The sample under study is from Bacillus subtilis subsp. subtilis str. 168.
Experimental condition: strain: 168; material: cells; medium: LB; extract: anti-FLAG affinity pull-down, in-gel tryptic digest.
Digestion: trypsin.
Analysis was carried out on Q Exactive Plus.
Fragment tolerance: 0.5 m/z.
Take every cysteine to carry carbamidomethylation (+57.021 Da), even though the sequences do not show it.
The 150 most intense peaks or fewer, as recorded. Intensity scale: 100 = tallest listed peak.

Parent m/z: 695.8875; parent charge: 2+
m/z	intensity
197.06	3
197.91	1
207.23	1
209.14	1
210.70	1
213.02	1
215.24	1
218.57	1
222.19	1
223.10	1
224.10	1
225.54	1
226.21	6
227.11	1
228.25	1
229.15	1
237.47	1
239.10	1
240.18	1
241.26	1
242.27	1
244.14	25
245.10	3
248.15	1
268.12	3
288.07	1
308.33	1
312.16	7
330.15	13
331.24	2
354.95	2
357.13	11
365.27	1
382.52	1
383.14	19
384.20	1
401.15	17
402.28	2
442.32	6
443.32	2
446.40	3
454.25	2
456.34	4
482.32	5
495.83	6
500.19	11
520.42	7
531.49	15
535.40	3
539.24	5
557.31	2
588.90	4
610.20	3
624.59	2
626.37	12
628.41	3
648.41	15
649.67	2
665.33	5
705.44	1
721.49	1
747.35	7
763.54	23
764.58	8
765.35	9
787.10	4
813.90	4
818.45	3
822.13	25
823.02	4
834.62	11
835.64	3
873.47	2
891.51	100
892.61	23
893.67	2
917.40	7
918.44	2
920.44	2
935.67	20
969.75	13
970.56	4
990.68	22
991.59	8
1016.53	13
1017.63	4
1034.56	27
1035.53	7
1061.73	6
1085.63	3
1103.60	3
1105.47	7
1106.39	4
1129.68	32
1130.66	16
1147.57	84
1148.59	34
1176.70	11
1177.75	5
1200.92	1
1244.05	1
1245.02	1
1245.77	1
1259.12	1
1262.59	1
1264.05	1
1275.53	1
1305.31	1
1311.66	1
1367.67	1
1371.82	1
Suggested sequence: (+42.01)-TADAVGAHGIVIPK [90%]
Formula: C62H103N17O19
Monoisotopic mass: 1389.7616 Da
Matched intensity: 79%
Bonds covered: 10 of 13
Organism: Bacillus subtilis
Observed mass: 1389.760 Da
Order not fixed by the main ion series: T1-A2, G9-I10, P13-K14
Fragment assignments:
* 197.06 = b2-H2O
* 226.21 = y2-H2O
* 244.14 = y2
* 312.16 = b3-H2O
* 330.15 = b3
* 357.13 = y3
* 383.14 = b4-H2O
* 384.20 = b4-H2O+i
* 401.15 = b4
* 402.28 = b4+i
* 446.40 = y9^2
* 456.34 = y4
* 482.32 = b5-H2O
* 495.83 = y10^2
* 500.19 = b5
* 531.49 = y11^2
* 539.24 = b6-H2O
* 557.31 = b6
* 588.90 = y12^2
* 610.20 = b7-H2O
* 626.37 = y6
* 628.41 = b7
* 747.35 = b8-H2O
* 763.54 = y7
* 764.58 = y7+i
* 765.35 = b8
* 834.62 = y8
* 835.64 = y8+i
* 891.51 = y9
* 892.61 = y9+i
* 917.40 = b10-H2O
* 918.44 = b10-H2O+i
* 990.68 = y10
* 991.59 = y10+i
* 1016.53 = b11-H2O
* 1017.63 = b11-H2O+i
* 1034.56 = b11
* 1035.53 = b11+i
* 1061.73 = y11
* 1129.68 = b12-H2O
* 1130.66 = b12-H2O+i
* 1147.57 = b12
* 1148.59 = b12+i
* 1176.70 = y12
* 1177.75 = y12+i